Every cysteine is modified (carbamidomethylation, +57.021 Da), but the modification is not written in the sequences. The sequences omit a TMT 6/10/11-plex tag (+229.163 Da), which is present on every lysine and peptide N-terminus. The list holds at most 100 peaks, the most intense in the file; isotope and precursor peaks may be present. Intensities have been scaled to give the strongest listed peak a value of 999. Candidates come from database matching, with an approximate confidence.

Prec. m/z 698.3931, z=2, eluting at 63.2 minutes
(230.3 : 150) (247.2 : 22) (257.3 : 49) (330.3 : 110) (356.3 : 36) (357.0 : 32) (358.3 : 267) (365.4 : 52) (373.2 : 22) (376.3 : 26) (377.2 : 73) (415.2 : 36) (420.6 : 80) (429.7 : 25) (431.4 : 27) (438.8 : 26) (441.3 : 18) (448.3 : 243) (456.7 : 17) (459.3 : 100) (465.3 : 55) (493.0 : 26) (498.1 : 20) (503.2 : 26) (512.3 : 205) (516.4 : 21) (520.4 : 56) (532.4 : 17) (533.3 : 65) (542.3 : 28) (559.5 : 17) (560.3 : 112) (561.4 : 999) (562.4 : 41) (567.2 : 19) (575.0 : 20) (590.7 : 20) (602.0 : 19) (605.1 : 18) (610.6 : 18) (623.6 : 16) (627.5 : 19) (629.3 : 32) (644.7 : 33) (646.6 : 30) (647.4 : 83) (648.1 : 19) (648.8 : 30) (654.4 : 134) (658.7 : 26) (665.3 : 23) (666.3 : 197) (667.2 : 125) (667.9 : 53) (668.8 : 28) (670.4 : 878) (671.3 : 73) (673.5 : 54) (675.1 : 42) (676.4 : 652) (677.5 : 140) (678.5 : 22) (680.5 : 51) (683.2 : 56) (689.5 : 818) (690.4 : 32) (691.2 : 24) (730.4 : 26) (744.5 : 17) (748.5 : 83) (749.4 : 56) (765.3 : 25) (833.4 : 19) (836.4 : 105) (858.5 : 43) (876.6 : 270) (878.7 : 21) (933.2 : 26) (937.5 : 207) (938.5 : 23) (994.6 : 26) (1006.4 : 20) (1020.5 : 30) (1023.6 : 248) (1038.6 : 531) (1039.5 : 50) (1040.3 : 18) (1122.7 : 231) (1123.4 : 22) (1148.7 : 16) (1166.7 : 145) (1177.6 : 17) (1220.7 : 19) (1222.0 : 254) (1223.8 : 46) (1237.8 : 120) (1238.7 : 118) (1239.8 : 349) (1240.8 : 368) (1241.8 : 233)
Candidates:
- QTTSTQFVVR: 0.99
Modifications: only the fixed ones; Formula: C58[13C]4H103N16[15N]O19; Calculated mass: 1394.7721 Da; Mass error: -0.3 ppm; Share of listed intensity explained: 36%; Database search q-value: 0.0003; Source protein: CNH domain-containing protein (PAPYR_4452, A0ABQ8UPQ9); Residues: 324-333; Taxon: Paratrimastix pyriformis; Neutral mass: 1394.772 Da
Matched peaks:
* 373.2 = y3
* 520.4 = y4
* 836.4 = y7
* 937.5 = y8
* 1038.6 = y9
* 358.3 = b1
* 459.3 = b2
* 560.3 = b3
* 647.4 = b4
* 748.5 = b5
* 876.6 = b6
* 1023.6 = b7
* 1122.7 = b8
* 1222.0 = b9
* 257.3 = y2-NH3
* 356.3 = y3-NH3
* 1020.5 = y9-H2O
* 542.3 = b3-H2O
* 629.3 = b4-H2O
* 730.4 = b5-H2O
* 858.5 = b6-H2O
* 330.3 = a1
* 431.4 = a2
* 689.5 = precursor-H2O^2
* 938.5 = y8 iso1
* 1039.5 = y9 iso1

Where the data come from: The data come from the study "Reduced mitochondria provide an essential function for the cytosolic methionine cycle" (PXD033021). This sample is of Paratrimastix pyriformis origin. Sample details: material: cells; tmt channels: differential centrifugation subcellular fractions (LOPIT). Enzyme: trypsin. Fragment spectra were generated by CID and measured on Orbitrap Fusion. MS2 resolution: low (0.5 m/z tolerance).